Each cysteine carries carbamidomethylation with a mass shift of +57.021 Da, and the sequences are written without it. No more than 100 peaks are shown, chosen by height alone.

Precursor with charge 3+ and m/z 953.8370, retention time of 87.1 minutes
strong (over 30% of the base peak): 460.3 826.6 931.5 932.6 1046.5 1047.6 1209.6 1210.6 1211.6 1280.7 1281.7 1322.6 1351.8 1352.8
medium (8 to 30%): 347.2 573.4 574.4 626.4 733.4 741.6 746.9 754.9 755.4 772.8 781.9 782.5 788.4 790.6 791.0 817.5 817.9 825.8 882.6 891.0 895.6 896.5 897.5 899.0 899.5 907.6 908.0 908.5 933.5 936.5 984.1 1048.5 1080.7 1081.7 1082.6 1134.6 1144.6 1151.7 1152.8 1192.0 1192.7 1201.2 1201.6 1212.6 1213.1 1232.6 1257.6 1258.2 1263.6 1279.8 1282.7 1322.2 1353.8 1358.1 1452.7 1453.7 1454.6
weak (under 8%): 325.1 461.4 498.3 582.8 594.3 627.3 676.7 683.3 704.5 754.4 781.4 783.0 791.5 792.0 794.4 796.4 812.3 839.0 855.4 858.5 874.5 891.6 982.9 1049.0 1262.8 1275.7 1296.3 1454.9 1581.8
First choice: VAVKPVSTIGQAQQTAAYDGSDVILEAK (very strong)
PTMs: none | Calculated monoisotopic mass: 2858.5026 Da | Cleavages seen: 17 of 27 | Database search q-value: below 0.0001 | From protein: Chorismate synthase (AB1Y20_021024, A0AB34JKC2) | Position in protein: 400-427 | Observed mass: 2858.489 Da
Assignments: 347.2 (y3), 460.3 (y4), 461.4 (y4 isotope), 573.4 (y5), 574.4 (y5 isotope), 594.3 (b6), 704.5 (b14++), 755.4 (b15++), 781.4 (b16-H2O++), 782.5 (b8), 790.6 (b16++), 874.5 (y8), 895.6 (b9), 907.6 (b18++), 931.5 (y9), 982.9 (y19++), 1046.5 (y10), 1080.7 (b11), 1151.7 (b12), 1209.6 (y11), 1257.6 (b25++), 1263.6 (y12-NH3), 1279.8 (b13), 1280.7 (y12), 1322.2 (b26++), 1351.8 (y13), 1352.8 (y13 isotope), 1452.7 (y14)

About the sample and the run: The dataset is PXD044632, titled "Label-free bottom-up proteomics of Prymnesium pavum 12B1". The material is from Prymnesium parvum. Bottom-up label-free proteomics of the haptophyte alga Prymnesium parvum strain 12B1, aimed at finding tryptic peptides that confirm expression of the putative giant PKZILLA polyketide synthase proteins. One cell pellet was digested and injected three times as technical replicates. Sample details: strain: 12B1; material: lyophilized cell pellet; extract: tryptic peptides (urea/SDS lysate). Proteins were digested with trypsin. Which instrument and fragmentation? Orbitrap Fusion and CID. The fragment scans are low resolution (about ±0.5 m/z).